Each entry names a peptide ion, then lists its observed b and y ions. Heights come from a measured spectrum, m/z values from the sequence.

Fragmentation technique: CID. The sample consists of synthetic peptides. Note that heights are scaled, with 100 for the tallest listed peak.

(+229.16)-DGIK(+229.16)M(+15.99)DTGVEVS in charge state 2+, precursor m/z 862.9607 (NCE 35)
345.20;61 <b1>
402.22;2 <b2>
515.30;2 <b3>
567.82;38 <b6²⁺>
591.30;4 <y6>
605.81;2 <y9²⁺>
618.34;6 <b7²⁺>
646.85;7 <b8²⁺>
696.38;26 <b9²⁺>
760.91;58 <b10²⁺>
810.44;100 <b11²⁺>
853.36;20 <y8>
872.56;3 <b4>
1019.60;2 <b5>
1134.62;7 <b6>
1210.62;3 <y9>
1380.72;49 <y11>
1391.76;1 <b9>

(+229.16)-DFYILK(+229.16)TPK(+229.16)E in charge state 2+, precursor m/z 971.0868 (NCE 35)
345.20;15 <b1>
492.27;11 <b2>
505.32;5 <y2>
530.84;6 <y5²⁺>
587.38;6 <y6²⁺>
602.37;49 <y3>
619.88;3 <b6²⁺>
643.93;8 <y7²⁺>
655.33;29 <b3>
670.40;4 <b7²⁺>
703.42;37 <y4>
725.46;11 <y8²⁺>
768.41;33 <b4>
798.99;100 <y9²⁺>
881.50;25 <b5>
897.56;49 <b9²⁺>
1060.68;34 <y5>
1173.76;37 <y6>
1238.75;43 <b6>
1286.84;16 <y7>
1339.80;29 <b7>
1449.91;8 <y8>
1596.98;9 <y9>

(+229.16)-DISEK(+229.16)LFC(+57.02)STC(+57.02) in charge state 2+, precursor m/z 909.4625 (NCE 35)
280.10;2 <y2>
345.20;34 <b1>
367.13;1 <y3>
458.28;15 <b2>
516.31;32 <b5²⁺>
527.16;7 <y4>
545.31;10 <b3>
572.79;39 <y7²⁺>
637.31;1 <y8²⁺>
646.39;85 <b7²⁺>
674.36;31 <b4>
680.83;30 <y9²⁺>
726.40;100 <b8²⁺>
769.92;47 <b9²⁺>
787.31;3 <y6>
820.44;86 <b10²⁺>
1031.61;26 <b5>
1144.70;66 <b6>
1273.61;10 <y8>
1291.77;27 <b7>
1360.64;32 <y9>
1451.80;4 <b8>
1473.73;24 <y10>
1538.83;3 <b9>
1639.88;1 <b10>

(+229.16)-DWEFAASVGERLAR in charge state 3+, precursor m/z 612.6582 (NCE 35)
175.12;5 <y1>
246.16;2 <y2>
258.17;19 <y4²⁺>
322.70;3 <y5²⁺>
345.20;26 <b1>
351.21;2 <y6²⁺>
359.24;12 <y3>
400.74;6 <y7²⁺>
444.26;11 <y8²⁺>
479.78;13 <y9²⁺>
515.34;19 <y4>
531.28;17 <b2>
588.83;94 <y11²⁺>
644.38;10 <y5>
653.35;13 <y12²⁺>
660.32;60 <b3>
701.41;20 <y6>
739.37;23 <b11²⁺>
746.39;100 <y13²⁺>
795.91;30 <b12²⁺>
800.47;5 <y7>
807.39;41 <b4>
831.43;93 <b13²⁺>
878.42;27 <b5>
887.51;4 <y8>
949.46;14 <b6>
958.54;4 <y9>
1036.49;11 <b7>
1135.56;3 <b8>
1321.63;8 <b10>

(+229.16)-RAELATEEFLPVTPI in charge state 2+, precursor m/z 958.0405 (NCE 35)
330.20;3 <y3>
386.27;2 <b1>
457.31;3 <b2>
500.78;5 <b7²⁺>
526.32;7 <y5>
565.31;7 <b8²⁺>
586.35;8 <b3>
639.41;15 <y6>
695.38;51 <b10²⁺>
699.44;4 <b4>
743.91;11 <b11²⁺>
770.47;9 <b5>
786.48;4 <y7>
793.44;41 <b12²⁺>
843.97;100 <b13²⁺>
871.52;5 <b6>
892.49;13 <b14²⁺>
915.52;4 <y8>
1000.56;6 <b7>
1129.61;5 <b8>
1145.61;1 <y10>
1216.65;1 <y11>
1276.67;7 <b9>
1389.76;40 <b10>
1585.88;7 <b12>
1686.93;12 <b13>

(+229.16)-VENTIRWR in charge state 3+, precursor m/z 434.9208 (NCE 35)
175.12;18 <y1>
259.15;2 <y3²⁺>
315.70;12 <y4²⁺>
329.24;27 <b1>
361.20;30 <y2>
366.22;6 <y5²⁺>
423.24;100 <y6²⁺>
458.28;66 <b2>
471.78;56 <b6²⁺>
487.76;9 <y7²⁺>
517.30;6 <y3>
564.82;25 <b7²⁺>
572.32;40 <b3>
630.38;3 <y4>
673.37;29 <b4>
786.46;4 <b5>

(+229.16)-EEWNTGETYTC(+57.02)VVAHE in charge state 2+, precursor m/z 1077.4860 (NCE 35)
356.16;5 <y3>
359.21;32 <b1>
455.22;5 <y4>
488.26;21 <b2>
674.33;16 <b3>
714.32;11 <y6>
788.38;21 <b4>
815.37;16 <y7>
889.43;37 <b5>
898.38;53 <y15²⁺>
946.45;26 <b6>
978.43;16 <y8>
1003.96;100 <b15²⁺>
1176.54;16 <b8>
1265.55;5 <y11>
1339.60;26 <b9>
1366.59;5 <y12>
1440.65;21 <b10>
1480.64;5 <y13>
1600.68;11 <b11>
1666.72;5 <y14>
1699.75;21 <b12>
1795.76;32 <y15>
1798.82;42 <b13>
1869.85;53 <b14>

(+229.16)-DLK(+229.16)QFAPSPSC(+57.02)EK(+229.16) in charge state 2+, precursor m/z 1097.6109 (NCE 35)
345.20;3 <b1>
376.28;8 <y1>
458.28;1 <b2>
505.32;4 <y2>
665.35;5 <y3>
752.38;3 <y4>
815.54;15 <b3>
845.46;1 <b11²⁺>
849.43;34 <y5>
868.97;7 <y11²⁺>
909.98;6 <b12²⁺>
925.52;100 <y12²⁺>
936.47;7 <y6>
943.60;22 <b4>
1033.52;79 <y7>
1090.67;6 <b5>
1104.56;14 <y8>
1161.70;56 <b6>
1251.62;12 <y9>
1258.76;2 <b7>
1345.79;15 <b8>
1379.68;8 <y10>
1529.87;2 <b10>
1689.90;1 <b11>
1736.94;3 <y11>
1818.95;9 <b12>
1850.02;4 <y12>

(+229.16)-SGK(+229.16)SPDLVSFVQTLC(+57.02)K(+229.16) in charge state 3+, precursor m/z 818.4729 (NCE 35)
366.24;2 <b3²⁺>
376.28;11 <y1>
409.76;3 <b4²⁺>
515.80;100 <b6²⁺>
536.31;42 <y2>
572.34;21 <b7²⁺>
621.88;26 <b8²⁺>
649.39;23 <y3>
665.39;26 <b9²⁺>
731.48;9 <b3>
738.93;44 <b10²⁺>
750.44;34 <y4>
769.93;2 <y11²⁺>
788.46;65 <b11²⁺>
852.49;21 <b12²⁺>
861.97;11 <y13²⁺>
878.50;30 <y5>
903.01;27 <b13²⁺>
959.56;16 <b14²⁺>
977.57;14 <y6>
1030.59;4 <b6>
1039.57;9 <b15²⁺>
1040.60;4 <y14²⁺>
1069.11;3 <y15²⁺>
1124.63;6 <y7>
1143.68;3 <b7>
1211.67;12 <y8>
1242.75;5 <b8>
1310.73;3 <y9>
1329.78;1 <b9>
1423.82;12 <y10>
1476.85;1 <b10>
1575.91;3 <b11>